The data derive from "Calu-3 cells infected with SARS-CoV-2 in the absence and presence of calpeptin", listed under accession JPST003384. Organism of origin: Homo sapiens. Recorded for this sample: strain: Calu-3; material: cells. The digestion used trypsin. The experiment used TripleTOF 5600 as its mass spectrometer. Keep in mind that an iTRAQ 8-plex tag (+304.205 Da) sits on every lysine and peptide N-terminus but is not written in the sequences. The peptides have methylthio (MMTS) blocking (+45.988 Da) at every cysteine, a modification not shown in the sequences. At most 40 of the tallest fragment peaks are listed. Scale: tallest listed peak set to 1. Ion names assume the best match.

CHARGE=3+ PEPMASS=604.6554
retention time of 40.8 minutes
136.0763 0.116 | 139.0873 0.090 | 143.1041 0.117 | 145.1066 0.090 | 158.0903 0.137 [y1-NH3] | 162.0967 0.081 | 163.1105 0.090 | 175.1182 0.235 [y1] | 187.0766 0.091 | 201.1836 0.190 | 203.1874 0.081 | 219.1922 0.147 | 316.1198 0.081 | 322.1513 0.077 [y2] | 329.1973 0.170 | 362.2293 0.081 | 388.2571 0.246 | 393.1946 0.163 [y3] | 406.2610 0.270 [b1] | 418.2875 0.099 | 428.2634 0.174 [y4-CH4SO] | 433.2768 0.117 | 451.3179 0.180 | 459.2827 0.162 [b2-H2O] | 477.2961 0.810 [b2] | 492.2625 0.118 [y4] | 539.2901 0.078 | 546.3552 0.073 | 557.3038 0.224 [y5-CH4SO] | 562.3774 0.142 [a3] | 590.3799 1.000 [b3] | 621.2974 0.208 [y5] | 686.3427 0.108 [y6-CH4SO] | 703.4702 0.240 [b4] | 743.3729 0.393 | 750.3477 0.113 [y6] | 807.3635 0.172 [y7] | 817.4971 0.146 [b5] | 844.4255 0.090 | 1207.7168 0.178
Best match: TALINSTGEEVAM(ox)R
Probability correct: 99%
Molecular formula: C68[13C]7H130N21[15N]O27S; Explained intensity: 61%; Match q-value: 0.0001; Organism: Homo sapiens; Observed mass: 1810.944 Da; Order not shown by the fragments: S6-T7